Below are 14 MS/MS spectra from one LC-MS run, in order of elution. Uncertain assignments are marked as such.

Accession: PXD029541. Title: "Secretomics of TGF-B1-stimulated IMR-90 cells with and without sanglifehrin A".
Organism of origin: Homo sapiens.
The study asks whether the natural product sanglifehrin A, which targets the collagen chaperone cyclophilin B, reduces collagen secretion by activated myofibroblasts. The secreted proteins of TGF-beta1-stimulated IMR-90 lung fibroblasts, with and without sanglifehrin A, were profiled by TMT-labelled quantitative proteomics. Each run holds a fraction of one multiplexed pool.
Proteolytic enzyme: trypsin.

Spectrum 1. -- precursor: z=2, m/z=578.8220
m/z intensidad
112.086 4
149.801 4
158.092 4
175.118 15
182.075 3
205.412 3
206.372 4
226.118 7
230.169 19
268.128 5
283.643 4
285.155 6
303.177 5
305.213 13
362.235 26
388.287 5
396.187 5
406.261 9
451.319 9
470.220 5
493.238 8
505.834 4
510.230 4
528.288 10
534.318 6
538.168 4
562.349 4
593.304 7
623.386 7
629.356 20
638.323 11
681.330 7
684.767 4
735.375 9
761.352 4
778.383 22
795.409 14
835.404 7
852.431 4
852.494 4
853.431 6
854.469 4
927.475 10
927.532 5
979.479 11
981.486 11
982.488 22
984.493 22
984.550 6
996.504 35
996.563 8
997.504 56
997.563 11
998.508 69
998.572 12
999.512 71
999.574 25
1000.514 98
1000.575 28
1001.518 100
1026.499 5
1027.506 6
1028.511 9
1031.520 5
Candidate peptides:
* [TMTpro]-GPP[Oxidation]GPQGAR, possible
Neutral mass: 1155.629 Da
Fragment matches:
- 112.086: immonium R-NH3
- 158.092: y1-NH3
- 175.118: y1
- 303.177: y3
- 305.213: whole tag
- 362.235: b1
- 528.288: y5
- 629.356: b4
- 681.330: y7-NH3
- 778.383: y8-NH3
- 795.409: y8
- 854.469: b6

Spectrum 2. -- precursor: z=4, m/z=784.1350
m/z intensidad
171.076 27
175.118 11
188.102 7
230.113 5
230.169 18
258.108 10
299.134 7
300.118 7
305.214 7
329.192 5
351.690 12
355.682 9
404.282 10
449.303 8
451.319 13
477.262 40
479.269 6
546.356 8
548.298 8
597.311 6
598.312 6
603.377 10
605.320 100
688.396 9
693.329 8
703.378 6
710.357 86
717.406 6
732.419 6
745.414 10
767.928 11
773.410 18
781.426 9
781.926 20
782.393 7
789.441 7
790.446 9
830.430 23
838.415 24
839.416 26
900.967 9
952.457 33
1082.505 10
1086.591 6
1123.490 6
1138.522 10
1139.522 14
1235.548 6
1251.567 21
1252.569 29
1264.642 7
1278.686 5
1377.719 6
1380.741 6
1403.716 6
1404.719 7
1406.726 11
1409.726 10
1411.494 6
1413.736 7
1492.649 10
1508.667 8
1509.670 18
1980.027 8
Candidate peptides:
* [TMTpro]-GDAGPAGP[Oxidation]K[TMTpro]GEP[Oxidation]GSP[Oxidation]GENGAP[Oxidation]GQM[Oxidation]GPR, unlikely
Neutral mass: 3132.511 Da
Fragment matches:
- 175.118: y1
- 258.108: int(P[Oxidation]GS)
- 299.134: int(P[Oxidation]GQ)
- 300.118: int(GEP[Oxidation])
- 305.214: whole tag
- 329.192: y3
- 477.262: b2
- 548.298: b3
- 597.311: y6-CH4SO
- 603.377: int(GP[Oxidation]K[TMTpro])
- 605.320: b4
- 688.396: b9^2+
- 710.357: y7-CH4SO
- 732.419: int(P[Oxidation]K[TMTpro]GE)
- 745.414: a6
- 773.410: b6
- 781.426: b11^2+
- 830.430: b7
- 838.415: y9-CH4SO
- 900.967: b14-H2O^2+
- 952.457: y10-CH4SO
- 1138.522: y12-CH4SO
- 1139.522: y12-CH4SO M+1
- 1251.567: y13-CH4SO
- 1252.569: y13-CH4SO M+1
- 1508.667: y16-CH4SO

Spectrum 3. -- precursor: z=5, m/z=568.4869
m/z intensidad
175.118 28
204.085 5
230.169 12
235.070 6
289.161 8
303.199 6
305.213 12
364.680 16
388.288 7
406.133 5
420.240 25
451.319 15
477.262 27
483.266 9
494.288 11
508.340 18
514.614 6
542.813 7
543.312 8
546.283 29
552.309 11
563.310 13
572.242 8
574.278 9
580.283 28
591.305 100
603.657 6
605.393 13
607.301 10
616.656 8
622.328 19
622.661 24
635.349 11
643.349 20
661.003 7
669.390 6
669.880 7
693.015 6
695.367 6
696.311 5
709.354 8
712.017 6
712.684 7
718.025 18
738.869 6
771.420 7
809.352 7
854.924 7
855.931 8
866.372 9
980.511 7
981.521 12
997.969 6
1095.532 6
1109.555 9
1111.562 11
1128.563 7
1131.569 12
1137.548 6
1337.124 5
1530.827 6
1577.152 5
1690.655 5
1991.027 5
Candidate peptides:
* [TMTpro]-DGNP[Oxidation]GNDGPPGRDGQPGHK[TMTpro]GER, unlikely
* [TMTpro]-DGNPGNDGPP[Oxidation]GRDGQPGHK[TMTpro]GER, unlikely
The fragments leave the site open.
Neutral mass: 2837.398 Da
Fragment matches (top candidate):
- 175.118: y1
- 305.213: whole tag
- 420.240: b1
- 477.262: b2
- 494.288: y6^2+
- 542.813: y7^2+
- 543.312: y7^2+ M+1
- 563.310: a3
- 574.278: b3-NH3
- 580.283: int(PPGRDG)
- 591.305: b3
- 635.349: y9^2+

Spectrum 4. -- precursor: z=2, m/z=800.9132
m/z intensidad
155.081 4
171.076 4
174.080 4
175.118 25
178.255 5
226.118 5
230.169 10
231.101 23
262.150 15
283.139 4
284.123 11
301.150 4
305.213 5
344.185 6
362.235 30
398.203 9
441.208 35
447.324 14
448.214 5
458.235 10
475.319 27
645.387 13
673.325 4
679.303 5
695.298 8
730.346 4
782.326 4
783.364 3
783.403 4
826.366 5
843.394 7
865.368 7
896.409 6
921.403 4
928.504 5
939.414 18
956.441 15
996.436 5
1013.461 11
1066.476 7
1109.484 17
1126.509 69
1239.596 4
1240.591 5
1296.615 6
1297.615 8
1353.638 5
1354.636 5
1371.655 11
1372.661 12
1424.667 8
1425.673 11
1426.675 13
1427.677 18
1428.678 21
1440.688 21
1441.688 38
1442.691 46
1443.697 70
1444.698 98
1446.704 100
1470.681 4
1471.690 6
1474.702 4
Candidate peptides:
* [TMTpro]-GLP[Oxidation]GP[Oxidation]P[Oxidation]GPQGESR, probable
Molecular formula: C61[13C]7H110N18[15N]2O24 | Bonds covered: 10 of 12 | Protein's organism: Homo sapiens | Neutral mass: 1599.812 Da
Fragment matches:
- 175.118: y1
- 262.150: y2
- 283.139: int(GPQ)
- 284.123: int(P[Oxidation]GP[Oxidation])
- 305.213: whole tag
- 362.235: b1
- 447.324: a2
- 448.214: y4
- 475.319: b2
- 645.387: b4
- 673.325: y6
- 730.346: y7
- 826.366: y8-NH3
- 843.394: y8
- 928.504: b7
- 939.414: y9-NH3
- 956.441: y9
- 996.436: y10-NH3
- 1013.461: y10
- 1109.484: y11-NH3
- 1126.509: y11
- 1239.596: y12
- 1240.591: y12 M+1

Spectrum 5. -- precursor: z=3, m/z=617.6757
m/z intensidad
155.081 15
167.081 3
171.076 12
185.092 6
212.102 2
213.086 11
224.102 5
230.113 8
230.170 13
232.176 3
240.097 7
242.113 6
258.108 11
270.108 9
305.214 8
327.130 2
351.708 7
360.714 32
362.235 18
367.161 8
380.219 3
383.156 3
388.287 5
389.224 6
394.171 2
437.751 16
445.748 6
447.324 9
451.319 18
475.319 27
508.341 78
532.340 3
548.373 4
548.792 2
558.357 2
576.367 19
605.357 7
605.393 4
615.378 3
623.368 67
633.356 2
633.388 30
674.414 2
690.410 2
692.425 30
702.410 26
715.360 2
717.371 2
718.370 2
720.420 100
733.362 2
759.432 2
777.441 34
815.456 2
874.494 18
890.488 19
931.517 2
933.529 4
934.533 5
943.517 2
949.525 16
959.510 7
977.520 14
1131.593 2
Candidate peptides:
* [TMTpro]-GLTGSP[Oxidation]GSPGPDGK[TMTpro], likely
Neutral mass: 1850.005 Da
Fragment matches:
- 155.081: int(PG)
- 167.081: int(SP-H2O)
- 171.076: int(P[Oxidation]G)
- 185.092: int(SP)
- 213.086: int(PD)
- 224.102: int(GSP-H2O)
- 240.097: int(GSP[Oxidation]-H2O)
- 242.113: int(GSP)
- 258.108: int(GSP[Oxidation])
- 270.108: int(GPD)
- 305.214: whole tag
- 327.130: int(GPDG)
- 351.708: y4-H2O^2+
- 360.714: y4^2+
- 362.235: b1
- 367.161: int(PGPD)
- 380.219: y5-H2O^2+
- 389.224: y5^2+
- 437.751: y6^2+
- 447.324: a2
- 451.319: y1
- 475.319: b2
- 508.341: y2
- 548.373: a3
- 558.357: b3-H2O
- 576.367: b3
- 605.357: y3-H2O
- 605.393: a4
- 615.378: b4-H2O
- 623.368: y3
- 633.388: b4
- 692.425: a5
- 702.410: b5-H2O
- 720.420: b5
- 759.432: y5-H2O
- 777.441: y5
- 815.456: b6-H2O
- 874.494: y6
- 890.488: b7
- 943.517: y7-H2O
- 949.525: a8
- 959.510: b8-H2O
- 977.520: b8
- 1131.593: b10

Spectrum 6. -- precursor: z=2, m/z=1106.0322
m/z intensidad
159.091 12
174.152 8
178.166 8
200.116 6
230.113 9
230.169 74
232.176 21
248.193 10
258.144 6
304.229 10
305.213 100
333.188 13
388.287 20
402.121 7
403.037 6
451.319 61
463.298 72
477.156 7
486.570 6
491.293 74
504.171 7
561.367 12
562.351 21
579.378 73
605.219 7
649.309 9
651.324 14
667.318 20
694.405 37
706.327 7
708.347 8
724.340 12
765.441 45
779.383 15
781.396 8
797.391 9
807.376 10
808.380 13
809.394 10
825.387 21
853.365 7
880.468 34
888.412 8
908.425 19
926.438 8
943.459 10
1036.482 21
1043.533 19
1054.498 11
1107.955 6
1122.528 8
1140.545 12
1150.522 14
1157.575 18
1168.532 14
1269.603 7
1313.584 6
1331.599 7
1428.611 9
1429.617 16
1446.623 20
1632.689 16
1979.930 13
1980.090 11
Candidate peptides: unknown
Neutral mass: 2210.050 Da

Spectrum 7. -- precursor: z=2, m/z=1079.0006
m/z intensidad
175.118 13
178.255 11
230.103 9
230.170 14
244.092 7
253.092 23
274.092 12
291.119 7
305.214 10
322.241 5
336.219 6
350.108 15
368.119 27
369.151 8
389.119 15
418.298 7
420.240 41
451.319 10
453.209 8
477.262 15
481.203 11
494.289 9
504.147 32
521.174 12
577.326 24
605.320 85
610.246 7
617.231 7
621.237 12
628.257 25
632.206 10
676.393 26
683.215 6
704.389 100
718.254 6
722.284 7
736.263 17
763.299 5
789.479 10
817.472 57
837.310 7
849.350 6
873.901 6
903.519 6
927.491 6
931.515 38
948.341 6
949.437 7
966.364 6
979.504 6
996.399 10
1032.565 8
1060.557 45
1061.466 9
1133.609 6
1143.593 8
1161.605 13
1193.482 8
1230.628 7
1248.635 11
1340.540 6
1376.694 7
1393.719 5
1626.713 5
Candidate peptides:
* [TMTpro]-DGQVINETSQH[Oxidation]HDDLE, likely
Neutral mass: 2155.987 Da
Fragment matches:
- 244.092: int(NE)
- 253.092: int(HD)
- 291.119: int(H[Oxidation]H)
- 305.214: whole tag
- 368.119: int(HDD)
- 369.151: int(SQH[Oxidation])
- 420.240: b1
- 477.262: b2
- 481.203: int(HDDL)
- 521.174: int(H[Oxidation]HDD)
- 577.326: a3
- 605.320: b3
- 610.246: y5-H2O
- 628.257: y5
- 676.393: a4
- 704.389: b4
- 763.299: y6-H2O
- 789.479: a5
- 817.472: b5
- 903.519: a6
- 931.515: b6
- 996.399: y8
- 1032.565: a7
- 1060.557: b7
- 1133.609: a8
- 1143.593: b8-H2O
- 1161.605: b8
- 1230.628: b9-H2O
- 1248.635: b9
- 1340.540: y11
- 1376.694: b10

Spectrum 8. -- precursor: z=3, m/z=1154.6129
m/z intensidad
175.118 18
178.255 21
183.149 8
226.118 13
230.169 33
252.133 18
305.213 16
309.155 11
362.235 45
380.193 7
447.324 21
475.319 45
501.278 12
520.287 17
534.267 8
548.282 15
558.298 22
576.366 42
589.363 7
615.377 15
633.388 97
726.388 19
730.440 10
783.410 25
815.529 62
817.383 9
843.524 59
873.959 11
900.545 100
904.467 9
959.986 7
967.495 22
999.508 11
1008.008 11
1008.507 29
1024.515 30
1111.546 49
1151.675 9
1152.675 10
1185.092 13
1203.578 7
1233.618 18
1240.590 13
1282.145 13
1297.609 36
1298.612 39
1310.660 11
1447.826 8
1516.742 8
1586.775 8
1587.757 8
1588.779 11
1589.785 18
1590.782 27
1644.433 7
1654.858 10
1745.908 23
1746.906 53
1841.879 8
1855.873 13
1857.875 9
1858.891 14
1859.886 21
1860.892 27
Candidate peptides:
* [TMTpro]-GLTGPIGPPGPAGAP[Oxidation]GDK[TMTpro]GESGPSGPAGPTGAR, likely
Neutral mass: 3460.817 Da
Fragment matches:
- 175.118: y1
- 226.118: int(GPA)
- 252.133: int(GPP)
- 305.213: whole tag
- 309.155: int(GPPG)
- 362.235: b1
- 380.193: int(PGPAG)
- 447.324: a2
- 475.319: b2
- 501.278: y5
- 558.298: y6
- 576.366: b3
- 615.377: b4-H2O
- 633.388: b4
- 726.388: y8
- 730.440: b5
- 783.410: y9
- 815.529: a6
- 843.524: b6
- 900.545: b7
- 904.467: int(P[Oxidation]GDK[TMTpro]GE)
- 967.495: y11
- 1008.008: y19^2+
- 1024.515: y12
- 1111.546: y13
- 1151.675: b10
- 1152.675: b10 M+1
- 1240.590: y14
- 1297.609: y15
- 1298.612: y15 M+1
- 1447.826: b14

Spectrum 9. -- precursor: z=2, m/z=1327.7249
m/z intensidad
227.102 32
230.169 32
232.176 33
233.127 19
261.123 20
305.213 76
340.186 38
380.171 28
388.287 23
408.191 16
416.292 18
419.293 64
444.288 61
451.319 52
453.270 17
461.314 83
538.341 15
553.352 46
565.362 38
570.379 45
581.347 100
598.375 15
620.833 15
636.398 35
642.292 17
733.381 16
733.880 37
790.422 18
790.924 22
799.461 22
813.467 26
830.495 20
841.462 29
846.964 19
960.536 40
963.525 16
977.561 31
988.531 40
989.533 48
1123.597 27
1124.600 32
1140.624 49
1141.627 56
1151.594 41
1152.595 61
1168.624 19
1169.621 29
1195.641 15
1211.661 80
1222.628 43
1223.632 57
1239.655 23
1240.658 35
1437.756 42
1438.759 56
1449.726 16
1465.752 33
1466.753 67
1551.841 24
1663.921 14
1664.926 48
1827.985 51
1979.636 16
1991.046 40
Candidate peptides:
* [TMTpro]-RHPYFYAPELLYYANK[TMTpro] selected as M+1, confident
Molecular formula: C116[13C]14H187N25[15N]4O30 | Bonds covered: 9 of 15 | Protein's organism: Bos taurus | Neutral mass: 2653.435 Da (M+1 peak)
Fragment matches:
- 305.213: whole tag
- 340.186: int(PEL)
- 408.191: int(PYF)
- 451.319: y1
- 453.270: int(PELL)
- 461.314: b1
- 565.362: y2
- 570.379: a2
- 581.347: b2-NH3
- 598.375: b2
- 636.398: y3
- 642.292: int(PYFYA)
- 733.381: b9^2+
- 733.880: b9^2+ M+1
- 799.461: y4
- 841.462: b4-NH3
- 988.531: b5-NH3
- 989.533: b5-NH3 M+1
- 1140.624: a6
- 1141.627: a6 M+1
- 1151.594: b6-NH3
- 1152.595: b6-NH3 M+1
- 1168.624: b6
- 1169.621: b6 M+1
- 1211.661: a7
- 1222.628: b7-NH3
- 1223.632: b7-NH3 M+1
- 1239.655: b7
- 1240.658: b7 M+1
- 1437.756: a9
- 1438.759: a9 M+1
- 1465.752: b9
- 1466.753: b9 M+1

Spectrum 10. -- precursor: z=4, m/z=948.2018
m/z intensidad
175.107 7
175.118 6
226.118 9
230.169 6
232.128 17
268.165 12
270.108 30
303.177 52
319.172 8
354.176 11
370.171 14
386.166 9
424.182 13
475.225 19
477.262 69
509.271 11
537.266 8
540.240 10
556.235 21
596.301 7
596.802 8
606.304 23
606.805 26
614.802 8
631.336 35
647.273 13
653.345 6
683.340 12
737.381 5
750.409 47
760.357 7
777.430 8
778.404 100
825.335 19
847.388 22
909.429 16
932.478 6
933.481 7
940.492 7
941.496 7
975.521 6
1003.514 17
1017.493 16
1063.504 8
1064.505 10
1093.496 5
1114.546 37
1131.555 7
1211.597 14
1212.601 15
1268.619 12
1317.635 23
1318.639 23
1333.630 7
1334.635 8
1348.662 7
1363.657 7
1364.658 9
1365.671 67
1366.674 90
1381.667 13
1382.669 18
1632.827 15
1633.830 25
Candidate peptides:
* [TMTpro]-GDPGFPGAQGEP[Oxidation]GSQGEPGDPGLPGPPGLSIGDGDQR, unlikely
* [TMTpro]-GDPGFPGAQGEPGSQGEP[Oxidation]GDPGLPGPPGLSIGDGDQR, unlikely
The fragments leave the site open.
Neutral mass: 3788.778 Da
Fragment matches (top candidate):
- 175.118: y1
- 226.118: int(PGA)
- 268.165: int(PGL)
- 270.108: int(DPG)
- 303.177: y2
- 354.176: int(PGAQ)
- 386.166: int(AQGE)
- 424.182: int(PGDPG)
- 475.225: y4
- 477.262: b2
- 537.266: int(PGDPGL)
- 540.240: int(PGAQGE)
- 606.304: y12^2+
- 606.805: y12^2+ M+1
- 631.336: b4
- 647.273: y6
- 683.340: y14^2+
- 750.409: a5
- 760.357: y7
- 778.404: b5
- 847.388: y8
- 932.478: b7
- 933.481: b7 M+1
- 975.521: a8
- 1003.514: b8
- 1017.493: y10
- 1114.546: y11
- 1211.597: y12
- 1212.601: y12 M+1
- 1268.619: y13
- 1317.635: b11
- 1318.639: b11 M+1
- 1365.671: y14
- 1366.674: y14 M+1
- 1632.827: y17
- 1633.830: y17 M+1

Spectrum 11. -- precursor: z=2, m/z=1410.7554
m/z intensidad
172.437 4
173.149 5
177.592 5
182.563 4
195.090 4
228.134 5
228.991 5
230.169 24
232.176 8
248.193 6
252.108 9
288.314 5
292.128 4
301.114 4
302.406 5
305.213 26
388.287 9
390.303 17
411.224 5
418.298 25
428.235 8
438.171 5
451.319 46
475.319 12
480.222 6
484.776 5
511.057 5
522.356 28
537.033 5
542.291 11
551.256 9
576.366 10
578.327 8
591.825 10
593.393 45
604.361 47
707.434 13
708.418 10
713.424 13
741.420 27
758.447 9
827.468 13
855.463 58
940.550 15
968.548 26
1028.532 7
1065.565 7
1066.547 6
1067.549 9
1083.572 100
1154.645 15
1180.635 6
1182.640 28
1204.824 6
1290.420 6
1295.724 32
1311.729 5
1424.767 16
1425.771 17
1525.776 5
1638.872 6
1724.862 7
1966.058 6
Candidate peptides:
* [TMTpro]-LGEHNIDVLEGNEQFIN[Deamidated]AAK[TMTpro], probable
* [TMTpro]-LGEHNIDVLEGNEQ[Deamidated]FINAAK[TMTpro], unlikely
The fragments leave the site open.
Molecular formula: C112[13C]14H200N28[15N]4O40 | Bonds covered: 15 of 19 | Protein's organism: Sus scrofa | Neutral mass: 2819.496 Da
Fragment matches (top candidate):
- 228.134: int(NI)
- 252.108: int(HN)
- 301.114: int(EGN)
- 305.213: whole tag
- 390.303: a1
- 418.298: b1
- 438.171: int(GEHN)
- 451.319: y1
- 475.319: b2
- 480.222: int(HNID)
- 522.356: y2
- 576.366: a3
- 593.393: y3
- 604.361: b3
- 708.418: y4
- 713.424: a4
- 741.420: b4
- 827.468: a5
- 855.463: b5
- 940.550: a6
- 968.548: b6
- 1065.565: b7-H2O
- 1066.547: b7-NH3
- 1083.572: b7
- 1154.645: a8
- 1182.640: b8
- 1295.724: b9
- 1424.767: b10
- 1425.771: b10 M+1
- 1525.776: y11
- 1638.872: y12
- 1724.862: b13

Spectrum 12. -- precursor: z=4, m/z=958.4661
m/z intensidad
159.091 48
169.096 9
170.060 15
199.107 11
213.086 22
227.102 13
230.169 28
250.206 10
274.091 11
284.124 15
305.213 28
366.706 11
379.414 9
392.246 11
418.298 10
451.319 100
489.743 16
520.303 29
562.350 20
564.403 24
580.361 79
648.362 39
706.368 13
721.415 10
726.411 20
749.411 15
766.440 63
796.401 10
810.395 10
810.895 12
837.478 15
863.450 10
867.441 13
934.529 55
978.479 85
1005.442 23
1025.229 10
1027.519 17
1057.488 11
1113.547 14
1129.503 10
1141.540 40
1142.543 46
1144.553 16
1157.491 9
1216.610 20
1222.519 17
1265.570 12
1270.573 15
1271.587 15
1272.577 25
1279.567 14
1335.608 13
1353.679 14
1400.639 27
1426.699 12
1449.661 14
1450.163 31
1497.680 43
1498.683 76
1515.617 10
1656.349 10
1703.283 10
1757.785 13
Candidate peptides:
* [TMTpro]-SQQTNDYMQPEEDWDRDLLLDPAWEK[TMTpro], confident
Molecular formula: C156[13C]14H254N38[15N]4O56S | Bonds covered: 15 of 25 | Protein's organism: Homo sapiens | Neutral mass: 3829.835 Da
Fragment matches:
- 159.091: immonium W
- 169.096: int(PA)
- 199.107: int(PE-CO)
- 213.086: int(DP)
- 227.102: int(PE)
- 284.124: int(DPA)
- 305.213: whole tag
- 392.246: b1
- 451.319: y1
- 520.303: b2
- 562.350: y2-H2O
- 580.361: y2
- 648.362: b3
- 721.415: a4
- 749.411: b4
- 766.440: y3
- 837.478: y4
- 863.450: b5
- 934.529: y5
- 978.479: b6
- 1113.547: a7
- 1141.540: b7
- 1142.543: b7 M+1
- 1272.577: b8
- 1400.639: b9
- 1497.680: b10
- 1498.683: b10 M+1

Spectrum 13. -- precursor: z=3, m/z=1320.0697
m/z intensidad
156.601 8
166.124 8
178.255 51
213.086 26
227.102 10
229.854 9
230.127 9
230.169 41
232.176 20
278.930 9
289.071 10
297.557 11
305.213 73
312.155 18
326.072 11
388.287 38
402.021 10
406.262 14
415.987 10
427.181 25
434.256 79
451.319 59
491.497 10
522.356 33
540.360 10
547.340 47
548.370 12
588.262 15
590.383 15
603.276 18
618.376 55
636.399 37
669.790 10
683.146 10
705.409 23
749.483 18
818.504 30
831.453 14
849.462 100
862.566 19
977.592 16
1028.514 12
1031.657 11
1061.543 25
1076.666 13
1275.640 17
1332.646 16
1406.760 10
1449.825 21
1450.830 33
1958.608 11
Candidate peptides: none found
Neutral mass: 3957.187 Da

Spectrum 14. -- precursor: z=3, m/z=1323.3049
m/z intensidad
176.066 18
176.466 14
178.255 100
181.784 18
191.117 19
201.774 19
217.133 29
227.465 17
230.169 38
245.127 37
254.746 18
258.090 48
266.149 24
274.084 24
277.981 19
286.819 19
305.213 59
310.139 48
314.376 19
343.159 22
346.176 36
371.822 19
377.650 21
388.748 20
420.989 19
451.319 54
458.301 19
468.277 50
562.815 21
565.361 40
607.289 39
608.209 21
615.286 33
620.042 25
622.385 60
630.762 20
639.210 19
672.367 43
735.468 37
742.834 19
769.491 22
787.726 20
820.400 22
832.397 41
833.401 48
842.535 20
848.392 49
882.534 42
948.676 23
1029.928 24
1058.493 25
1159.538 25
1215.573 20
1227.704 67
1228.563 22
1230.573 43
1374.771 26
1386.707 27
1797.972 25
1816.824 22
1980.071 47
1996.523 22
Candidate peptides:
* [TMTpro]-YGFC[Carbamidomethyl]PETAM[Oxidation]STVGGNSEGAPC[Carbamidomethyl]VFPFTFLGNK[TMTpro] selected as M+1, possible
* [TMTpro]-YGFC[Carbamidomethyl]PETAMSTVGGNSEGAP[Oxidation]C[Carbamidomethyl]VFPFTFLGNK[TMTpro] selected as M+1, possible
The fragments leave the site open.
Protein's organism: Homo sapiens | Neutral mass: 3966.893 Da (M+1 peak)
Fragment matches (top candidate):
- 305.213: whole tag
- 346.176: int(PFT)
- 451.319: y1
- 468.277: b1
- 565.361: y2
- 622.385: y3
- 672.367: b3
- 735.468: y4
- 832.397: b4
- 833.401: b4 M+1
- 882.534: y5
- 1058.493: b6
- 1159.538: b7
- 1227.704: y8
- 1230.573: b8
- 1374.771: y9